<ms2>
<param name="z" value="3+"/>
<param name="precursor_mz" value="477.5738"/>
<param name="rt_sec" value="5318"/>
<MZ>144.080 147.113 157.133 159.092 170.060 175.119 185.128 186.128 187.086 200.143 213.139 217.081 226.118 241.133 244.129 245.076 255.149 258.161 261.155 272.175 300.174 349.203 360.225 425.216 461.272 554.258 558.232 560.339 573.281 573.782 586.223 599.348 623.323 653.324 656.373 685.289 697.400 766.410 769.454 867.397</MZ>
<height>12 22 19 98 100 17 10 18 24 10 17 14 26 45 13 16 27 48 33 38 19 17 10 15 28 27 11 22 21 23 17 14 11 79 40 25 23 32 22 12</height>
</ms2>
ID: WVGDEFHVTVNK [0.99]
Chemical formula: C66H95N17O19
Calculated mass: 1429.6990 Da
Precursor mass error: +0.4 ppm
Explained intensity: 33%
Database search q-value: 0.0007
Source protein: UDP-N-acetylglucosamine 1-carboxyvinyltransferase (murA, Q6MRK7)
Residues: 63-74
Taxon: Bdellovibrio bacteriovorus
Observed mass: 1429.700 Da
Fragment ions:
* 147.113 = y1+
* 261.155 = y2+
* 360.225 = y3+
* 461.272 = y4+
* 560.339 = y5+
* 697.400 = y6+
* 349.203 = y6++
* 573.281 = y10++
* 244.129 = y2-NH3+
* 258.161 = a2+
* 159.092 = imm(W)
* 573.782 = y10++ isotope

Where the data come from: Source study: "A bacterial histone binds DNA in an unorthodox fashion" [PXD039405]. The sample: organism: Bdellovibrio bacteriovorus; material: cells; extract: whole cell extract; method: Q Exactive, HCD, 120 min gradient. The protease used was trypsin. Dissociation method: HCD.